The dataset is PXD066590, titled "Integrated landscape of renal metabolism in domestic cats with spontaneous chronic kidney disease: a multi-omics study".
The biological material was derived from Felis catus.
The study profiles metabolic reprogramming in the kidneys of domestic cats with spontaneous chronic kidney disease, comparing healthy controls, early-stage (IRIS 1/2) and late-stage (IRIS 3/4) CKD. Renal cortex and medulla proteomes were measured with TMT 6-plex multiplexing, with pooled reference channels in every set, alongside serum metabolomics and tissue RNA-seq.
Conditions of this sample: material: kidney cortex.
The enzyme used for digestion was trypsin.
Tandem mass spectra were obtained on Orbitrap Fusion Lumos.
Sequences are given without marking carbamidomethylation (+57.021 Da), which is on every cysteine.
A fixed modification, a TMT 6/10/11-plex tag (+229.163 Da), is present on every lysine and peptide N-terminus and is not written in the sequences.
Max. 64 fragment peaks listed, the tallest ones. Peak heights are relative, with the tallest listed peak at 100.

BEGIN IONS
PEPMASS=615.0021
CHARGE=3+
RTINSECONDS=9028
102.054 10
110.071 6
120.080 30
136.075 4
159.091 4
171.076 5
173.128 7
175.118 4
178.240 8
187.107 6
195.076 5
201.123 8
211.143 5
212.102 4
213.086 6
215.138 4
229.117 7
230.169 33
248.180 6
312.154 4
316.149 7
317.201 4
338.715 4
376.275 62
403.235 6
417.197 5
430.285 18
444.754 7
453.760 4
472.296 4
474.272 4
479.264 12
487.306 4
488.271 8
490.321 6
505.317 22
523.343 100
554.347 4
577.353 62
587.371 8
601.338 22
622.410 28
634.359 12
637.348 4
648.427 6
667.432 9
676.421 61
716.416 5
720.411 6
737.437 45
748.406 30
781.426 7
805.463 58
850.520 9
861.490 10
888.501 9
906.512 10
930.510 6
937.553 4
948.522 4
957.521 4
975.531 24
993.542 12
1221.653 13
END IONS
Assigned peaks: 376.275 y1 +K, 505.317 y2 +E, 634.359 y3 +E, 781.426 y4 +F, 472.296 b2 +IE, 601.338 b3 +E, 748.406 b4 +F, 861.490 b5 +L, 948.522 b6 +S, 487.306 y2-H2O, 930.510 b6-H2O, 720.411 a4, 102.054 Imm-E, 120.080 Imm-F, 230.169 whole tag
Call: IEEFLSNFEEK, 99%
Calculated mass: 1841.9817 Da; Error: +1.5 ppm; Cleavages seen: 9 of 10; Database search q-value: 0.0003; Protein: Nardilysin convertase (NRDC, A0ABI7Y192); Residues: 1070-1080; Organism: Felis catus; Neutral mass: 1841.984 Da; Order not shown by the fragments: I1-E2
Another precursor seems to contribute: SLFVETSLDVFK/3 at m/z 615.03, with 430.285 b2, 523.343 y2, 577.353 b3, 622.410 y3, 676.421 b4, 737.437 y4, 805.463 b5, 850.520 y5, 906.512 b6, 937.553 y6, 993.542 b7, 1221.653 b9